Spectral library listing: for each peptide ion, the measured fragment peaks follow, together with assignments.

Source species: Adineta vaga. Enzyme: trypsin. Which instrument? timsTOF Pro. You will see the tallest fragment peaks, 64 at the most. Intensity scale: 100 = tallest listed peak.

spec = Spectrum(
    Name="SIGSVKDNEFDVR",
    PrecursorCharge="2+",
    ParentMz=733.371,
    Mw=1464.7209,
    msms=[(274.186, 6, "y2"), (398.239, 2), (426.237, 1, "b5-H2O"), (536.284, 2, "y4"), (572.344, 1, "b6"), (604.804, 2, "y10(2+)"), (687.366, 3, "b7"), (689.850, 1, "y12(2+)"), (699.880, 1), (724.848, 2, "precursor-NH3(2+)"), (735.355, 2), (779.368, 5, "y6"), (873.422, 1), (894.396, 9, "y7"), (930.459, 1, "b9"), (992.442, 2), (1022.491, 10, "y8"), (1121.554, 1), (1121.562, 2, "y9"), (1192.551, 3, "b11"), (1247.598, 2, "y11-H2O"), (1265.618, 14, "y11"), (1447.656, 2), (1447.718, 7), (1464.639, 6), (1465.732, 100, "precursor"), (1465.790, 5), (2199.722, 1), (3665.162, 1), (5000.000, 10)]
)
Confidence in the match: secure